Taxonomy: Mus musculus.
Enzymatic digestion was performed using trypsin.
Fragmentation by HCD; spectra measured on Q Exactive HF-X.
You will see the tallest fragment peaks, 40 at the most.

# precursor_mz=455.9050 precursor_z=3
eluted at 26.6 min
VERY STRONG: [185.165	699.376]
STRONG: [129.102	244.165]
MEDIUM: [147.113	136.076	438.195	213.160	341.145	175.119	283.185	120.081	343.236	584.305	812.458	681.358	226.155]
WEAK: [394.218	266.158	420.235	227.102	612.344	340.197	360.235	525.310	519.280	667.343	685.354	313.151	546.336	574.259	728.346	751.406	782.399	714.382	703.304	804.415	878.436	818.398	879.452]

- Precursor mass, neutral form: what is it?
  1364.693 Da, from (m/z − 1.00728) × 3.

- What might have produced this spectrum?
  1. [+42.0106]-TTPNKTPPGADPK (prob. 99%)

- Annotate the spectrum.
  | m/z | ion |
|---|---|
| 129.102 | y1-H2O+ |
| 244.165 | y2+ |
| 147.113 | y1+ |
| 438.195 | b4-H2O+ |
| 341.145 | internal PGAD |
| 584.305 | b5+ |
| 681.358 | y7+ |
| 226.155 | y2-H2O+ |
| 227.102 | b2-H2O+ |
| 340.197 | internal PNK |
| 667.343 | b6-H2O+ |
| 685.354 | b6+ |
| 313.151 | internal TPN |
| 782.399 | b7+ |
| 879.452 | b8+ |

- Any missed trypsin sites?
  Cleavage did not occur after K5; the total is 1.